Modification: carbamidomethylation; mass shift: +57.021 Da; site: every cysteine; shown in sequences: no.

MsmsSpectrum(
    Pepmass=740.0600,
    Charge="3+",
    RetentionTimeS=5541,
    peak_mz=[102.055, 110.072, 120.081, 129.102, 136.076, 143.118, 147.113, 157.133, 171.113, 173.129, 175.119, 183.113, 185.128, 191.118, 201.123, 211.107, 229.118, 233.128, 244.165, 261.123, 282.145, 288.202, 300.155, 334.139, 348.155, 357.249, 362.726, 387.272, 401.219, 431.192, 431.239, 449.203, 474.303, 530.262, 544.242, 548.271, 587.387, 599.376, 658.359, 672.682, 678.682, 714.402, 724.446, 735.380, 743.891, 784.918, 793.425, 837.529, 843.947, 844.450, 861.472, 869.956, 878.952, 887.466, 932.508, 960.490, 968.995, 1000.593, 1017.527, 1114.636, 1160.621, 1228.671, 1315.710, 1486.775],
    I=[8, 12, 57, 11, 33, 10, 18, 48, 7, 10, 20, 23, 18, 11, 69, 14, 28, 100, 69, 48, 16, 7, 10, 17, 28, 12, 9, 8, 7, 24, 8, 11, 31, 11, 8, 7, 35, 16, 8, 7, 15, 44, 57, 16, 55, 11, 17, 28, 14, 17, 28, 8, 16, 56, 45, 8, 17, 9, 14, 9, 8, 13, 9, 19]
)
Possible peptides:
1. ALPYSTVGNSNNYLHLSVLR: 0.99
Modifications: none | Molecular formula: C99H156N28O30 | Calculated mass: 2217.1542 Da | Precursor mass error: +1.8 ppm | Explained intensity: 65% | Bonds covered: 17 of 19 | Source protein: Complement C3 (C3, P01024) | Location: 443-462 | Protein's organism: Homo sapiens | Neutral mass: 2217.158 Da
Fragment matches:
ion	m/z
PY-CO internal	233.128
TV internal	201.123
y6+	724.446
y16++	887.466
y13++	743.891
PY internal	261.123
a2+	157.133
y5+	587.387
immonium Y	136.076
y4+	474.303
y7+	837.529
PYS internal	348.155
TV-H2O internal	183.113
y1+	175.119
y13+	1486.775
b2+	185.128
y17++	968.995
y15++ isotope	844.450
y14++	793.425
y13-NH3++	735.380
y16-NH3++	878.952
y18+++	678.682
y18++	1017.527
y15++	843.947
y10+	1228.671
immonium H	110.072
y14-NH3++	784.918
PYST internal	449.203
TV-CO internal	173.129
y8+	1000.593
y9+	1114.636
y11+	1315.710
y6++	362.726
y11++	658.359
y17-NH3++	960.490
y3+	387.272
PYSTV internal	548.271
y2+	288.202

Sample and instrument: Derived from Homo sapiens. Sample details: extract: depleted plasma, basic reversed-phase peptide fraction; fraction: 7. Fragment ions were generated by HCD.